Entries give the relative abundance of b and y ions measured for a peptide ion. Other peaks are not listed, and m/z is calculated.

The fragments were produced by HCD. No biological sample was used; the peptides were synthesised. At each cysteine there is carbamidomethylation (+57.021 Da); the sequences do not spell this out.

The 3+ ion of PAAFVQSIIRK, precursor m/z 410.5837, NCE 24
566.8455 Th, 999 <y_10(2+)>
616.4141 Th, 928 <y_5>
531.3269 Th, 782 <y_9(2+)>
486.2711 Th, 525 <b_5>
387.2027 Th, 521 <b_4>
416.2980 Th, 491 <y_3>
529.3820 Th, 287 <y_4>
169.0972 Th, 203 <b_2>
240.1343 Th, 164 <b_3>
308.7107 Th, 146 <y_5(2+)>
372.7400 Th, 136 <y_6(2+)>
495.8084 Th, 130 <y_8(2+)>
744.4727 Th, 124 <y_6>
265.1947 Th, 112 <y_4(2+)>
614.3297 Th, 88 <b_6>
422.2742 Th, 81 <y_7(2+)>
701.3617 Th, 80 <b_7>
303.2139 Th, 72 <y_2>
147.1128 Th, 67 <y_1>
542.3191 Th, 43 <b_10(2+)>

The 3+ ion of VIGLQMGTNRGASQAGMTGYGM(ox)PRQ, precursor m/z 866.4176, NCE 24
1193.0465 Th, 999 <y_23(2+)>
1043.9644 Th, 805 <y_20(2+)>
147.0764 Th, 680 <y_1>
1107.9937 Th, 676 <y_21(2+)>
978.4442 Th, 549 <y_19(2+)>
270.1812 Th, 505 <b_3>
925.4196 Th, 351 <y_8>
213.1598 Th, 343 <b_2>
824.3719 Th, 328 <y_7>
1184.5187 Th, 287 <y_11>
1113.4816 Th, 274 <y_10>
771.3963 Th, 219 <b_16(2+)>
604.2872 Th, 218 <y_5>
767.3505 Th, 205 <y_6>
1164.5358 Th, 167 <y_22(2+)>
1056.4601 Th, 165 <y_9>
383.2653 Th, 143 <b_4>
836.9165 Th, 143 <b_17(2+)>
642.3643 Th, 126 <b_6>
400.2303 Th, 124 <y_3>
742.8856 Th, 116 <b_15(2+)>

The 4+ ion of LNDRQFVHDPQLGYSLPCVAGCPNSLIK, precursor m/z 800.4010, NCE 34
671.4086 Th, 999 <y_6>
675.8311 Th, 910 <b_11(2+)>
888.4608 Th, 873 <y_8>
959.4979 Th, 795 <y_9>
1125.5436 Th, 766 <b_9>
760.8839 Th, 746 <b_13(2+)>
732.3731 Th, 558 <b_12(2+)>
563.2755 Th, 523 <b_9(2+)>
885.9315 Th, 495 <b_15(2+)>
658.3285 Th, 402 <y_12(2+)>
842.4155 Th, 375 <b_14(2+)>
873.4577 Th, 337 <b_7>
942.4736 Th, 319 <b_16(2+)>
1058.5663 Th, 295 <y_10>
1010.5167 Th, 281 <b_8>
147.1128 Th, 217 <y_1>
1315.6497 Th, 198 <y_12>
831.4393 Th, 188 <y_7>
460.3130 Th, 150 <y_4>
260.1969 Th, 149 <y_2>
774.3893 Th, 121 <b_6>
611.8018 Th, 116 <b_10(2+)>
1218.5969 Th, 96 <y_11>
868.4290 Th, 88 <y_16(2+)>
373.2809 Th, 80 <y_3>
416.2233 Th, 71 <y_7(2+)>
1071.0153 Th, 70 <b_18(2+)>
590.9568 Th, 68 <b_15(3+)>
505.7620 Th, 67 <b_8(2+)>
336.2080 Th, 60 <y_6(2+)>
499.2623 Th, 60 <b_4>
627.3209 Th, 58 <b_5>
1350.6549 Th, 40 <b_11>
1350.6672 Th, 40 <y_24(2+)>
228.1343 Th, 38 <b_2>
450.8898 Th, 35 <b_11(3+)>
574.3559 Th, 28 <y_5>
507.5917 Th, 24 <b_13(3+)>
1222.5963 Th, 24 <b_10>
609.8021 Th, 22 <y_11(2+)>
343.1612 Th, 18 <b_3>
1463.7390 Th, 17 <b_12>
187.1441 Th, 17 <y_3(2+)>
480.2526 Th, 12 <y_9(2+)>

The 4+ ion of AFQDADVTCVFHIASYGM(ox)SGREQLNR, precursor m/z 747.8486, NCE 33
742.8492 Th, 999 <y_13(2+)>
748.0212 Th, 859 <y_19(3+)>
219.1128 Th, 784 <b_2>
799.3912 Th, 746 <y_14(2+)>
941.4548 Th, 725 <y_16(2+)>
867.9207 Th, 656 <y_15(2+)>
881.4077 Th, 525 <y_23(3+)>
819.3864 Th, 518 <y_21(3+)>
1121.5282 Th, 481 <y_19(2+)>
781.0441 Th, 397 <y_20(3+)>
843.0654 Th, 361 <y_22(3+)>
714.3387 Th, 313 <y_18(3+)>
1071.0044 Th, 309 <y_18(2+)>
990.9891 Th, 272 <y_17(2+)>
175.1190 Th, 271 <y_1>
707.3306 Th, 242 <y_12(2+)>
347.1714 Th, 219 <b_3>
959.5017 Th, 208 <y_8>
578.9495 Th, 207 <y_15(3+)>
462.1983 Th, 165 <b_4>
627.9724 Th, 136 <y_16(3+)>
530.3045 Th, 102 <y_4>
660.9951 Th, 101 <y_17(3+)>
663.8146 Th, 88 <y_11(2+)>
582.2830 Th, 78 <y_10(2+)>
436.7385 Th, 72 <y_7(2+)>
480.2545 Th, 69 <y_8(2+)>
1228.5759 Th, 67 <y_21(2+)>
924.0939 Th, 66 <y_24(3+)>
913.4143 Th, 64 <b_16(2+)>
1171.0624 Th, 59 <y_20(2+)>
648.2624 Th, 47 <b_6>
533.2354 Th, 40 <b_5>
659.3471 Th, 37 <y_5>
1264.0945 Th, 33 <y_22(2+)>
1321.6079 Th, 33 <y_23(2+)>
289.1619 Th, 32 <y_2>
402.2459 Th, 21 <y_3>

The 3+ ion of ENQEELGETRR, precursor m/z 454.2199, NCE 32
495.2542 Th, 999 <y_8(2+)>
430.7329 Th, 988 <y_7(2+)>
366.2116 Th, 877 <y_6(2+)>
309.6695 Th, 733 <y_5(2+)>
559.2834 Th, 634 <y_9(2+)>
216.6375 Th, 235 <y_3(2+)>
616.3049 Th, 215 <y_10(2+)>
175.1190 Th, 148 <y_1>
432.2677 Th, 68 <y_3>
618.3318 Th, 48 <y_5>
244.0928 Th, 43 <b_2>
281.1588 Th, 34 <y_4(2+)>
731.4158 Th, 18 <y_6>
372.1514 Th, 13 <b_3>
331.2201 Th, 9 <y_2>
561.3104 Th, 6 <y_4>
860.4584 Th, 5 <y_7>
166.1137 Th, 5 <y_2(2+)>
989.5010 Th, 3 <y_8>

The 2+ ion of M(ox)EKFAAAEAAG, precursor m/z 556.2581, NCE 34
447.7049 Th, 999 <b_8(2+)>
147.0764 Th, 711 <y_2>
765.3600 Th, 710 <b_7>
894.4026 Th, 630 <b_8>
694.3229 Th, 485 <b_6>
383.1836 Th, 470 <b_7(2+)>
623.2858 Th, 195 <b_5>
347.6651 Th, 175 <b_6(2+)>
965.4397 Th, 166 <b_9>
218.1135 Th, 155 <y_3>
483.2235 Th, 150 <b_9(2+)>
277.0853 Th, 104 <b_2>
552.2487 Th, 69 <b_4>
405.1802 Th, 68 <b_3>
347.1561 Th, 20 <y_4>
312.1465 Th, 12 <b_5(2+)>
418.1932 Th, 7 <y_5>
835.4308 Th, 6 <y_9>

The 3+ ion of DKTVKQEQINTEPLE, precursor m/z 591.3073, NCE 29
148.0604 Th, 999 <y_1>
707.8622 Th, 944 <b_12(2+)>
358.1973 Th, 832 <y_3>
643.3409 Th, 320 <b_11(2+)>
261.1445 Th, 242 <y_2>
592.8171 Th, 213 <b_10(2+)>
756.3887 Th, 193 <b_13(2+)>
444.2453 Th, 141 <b_4>
244.1292 Th, 127 <b_2>
1070.5841 Th, 105 <b_9>
812.9307 Th, 93 <b_14(2+)>
535.7957 Th, 73 <b_9(2+)>
957.5000 Th, 65 <b_8>
479.2536 Th, 63 <b_8(2+)>
345.1768 Th, 49 <b_3>
1184.6270 Th, 41 <b_10>
572.3402 Th, 41 <b_5>
829.4414 Th, 30 <b_7>
764.8963 Th, 14 <y_13(2+)>
1414.7173 Th, 12 <b_12>

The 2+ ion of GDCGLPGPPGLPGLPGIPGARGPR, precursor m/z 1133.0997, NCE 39
882.0074 Th, 999 <y_19(2+)>
1047.0754 Th, 597 <y_22(2+)>
1244.7222 Th, 565 <y_13>
804.9703 Th, 478 <y_17(2+)>
977.5639 Th, 398 <y_10>
622.8647 Th, 304 <y_13(2+)>
710.4056 Th, 284 <y_7>
329.1932 Th, 240 <y_3>
390.1078 Th, 235 <b_4>
175.1190 Th, 171 <y_1>
503.1919 Th, 164 <b_5>
833.4810 Th, 160 <y_18(2+)>
1511.8805 Th, 134 <y_16>
756.4439 Th, 114 <y_16(2+)>
333.0863 Th, 108 <b_3>
1763.0074 Th, 75 <y_19>
173.0557 Th, 74 <b_2>
272.1717 Th, 74 <y_2>
657.2661 Th, 58 <b_7>
1665.9547 Th, 56 <y_18>
1147.6694 Th, 56 <y_12>
754.3188 Th, 54 <b_8>
938.5494 Th, 48 <y_20(2+)>
679.4068 Th, 43 <y_14(2+)>
1608.9332 Th, 42 <y_17>
1021.4772 Th, 41 <b_11>
967.0602 Th, 38 <y_21(2+)>
1414.8278 Th, 33 <y_15>
1288.6354 Th, 31 <b_14>